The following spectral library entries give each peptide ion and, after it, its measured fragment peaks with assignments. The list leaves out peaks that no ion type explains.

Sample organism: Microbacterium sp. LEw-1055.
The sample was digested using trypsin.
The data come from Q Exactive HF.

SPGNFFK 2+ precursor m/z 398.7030
60.045 101 a1
70.066 999 imm(P)
84.081 312 imm(K-NH3)
120.081 303 imm(F)
129.103 280 y1-H2O
130.087 182 y1-NH3
147.113 220 y1
157.097 269 a2
294.180 65 y2
319.139 69 internal-GNF
612.318 85 y5
Estimated confidence: near certain

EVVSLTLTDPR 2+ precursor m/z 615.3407
86.097 120 imm(L/I)
102.056 24 a1
175.118 146 y1
201.123 397 a2
211.107 48 b2-H2O
229.117 210 b2
255.143 30 y2-NH3
272.171 999 y2
397.201 30 b4-H2O
702.372 47 y6
902.493 42 y8
Estimated confidence: near certain

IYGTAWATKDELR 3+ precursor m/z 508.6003
136.076 999 imm(Y)
159.092 430 imm(W)
175.119 239 y1
221.092 66 internal-YG
249.160 217 a2
258.123 83 y4-NH3++
288.203 214 y2
417.244 63 y3
761.417 235 y6
832.457 347 y7
1018.527 110 y8
Estimated confidence: near certain